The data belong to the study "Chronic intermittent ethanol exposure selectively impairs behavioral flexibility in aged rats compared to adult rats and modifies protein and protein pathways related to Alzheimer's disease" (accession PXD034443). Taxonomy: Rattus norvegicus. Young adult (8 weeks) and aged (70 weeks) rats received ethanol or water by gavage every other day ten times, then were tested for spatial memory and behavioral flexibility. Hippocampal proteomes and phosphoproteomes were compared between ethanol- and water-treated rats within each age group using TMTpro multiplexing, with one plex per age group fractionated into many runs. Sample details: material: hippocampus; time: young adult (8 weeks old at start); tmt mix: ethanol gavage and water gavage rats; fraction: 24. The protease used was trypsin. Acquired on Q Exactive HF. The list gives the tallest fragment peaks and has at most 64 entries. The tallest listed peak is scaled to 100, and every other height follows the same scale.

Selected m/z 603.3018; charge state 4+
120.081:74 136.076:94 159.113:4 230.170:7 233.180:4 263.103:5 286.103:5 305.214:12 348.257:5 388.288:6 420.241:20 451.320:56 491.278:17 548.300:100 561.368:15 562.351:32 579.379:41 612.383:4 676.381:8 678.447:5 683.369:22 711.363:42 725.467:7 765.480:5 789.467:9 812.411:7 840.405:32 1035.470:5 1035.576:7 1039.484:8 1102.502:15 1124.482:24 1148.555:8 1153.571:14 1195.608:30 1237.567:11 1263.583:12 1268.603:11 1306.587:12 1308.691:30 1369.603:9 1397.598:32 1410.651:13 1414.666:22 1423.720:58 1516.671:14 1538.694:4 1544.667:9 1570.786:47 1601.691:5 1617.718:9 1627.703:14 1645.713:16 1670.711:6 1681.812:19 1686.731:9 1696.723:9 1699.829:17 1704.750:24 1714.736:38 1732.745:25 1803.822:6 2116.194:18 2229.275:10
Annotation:
imm(F): 120.081
imm(Y): 136.076
whole tag: 305.214
b1: 420.241
y1: 451.320
b2: 491.278
b3: 548.300
y2-H2O: 561.368
y2-NH3: 562.351
y2: 579.379
y3: 678.447
a4: 683.369
b4: 711.363
y4: 765.480
a5: 812.411
b5: 840.405
b7: 1124.482
b8: 1237.567
a9: 1369.603
b9: 1397.598
y9: 1423.720
a10: 1516.671
b10: 1544.667
y10: 1570.786
a11: 1617.718
b11-H2O: 1627.703
b11: 1645.713
y11-H2O: 1681.812
y11: 1699.829
a12: 1704.750
b12-H2O: 1714.736
b12: 1732.745
Proposed peptide: (tmtpro)-DAGYEFDIC(cam)FTSVQK(tmtpro), carrying a sodium ion in place of a proton (+21.982 Da) at an undetermined site (0.90)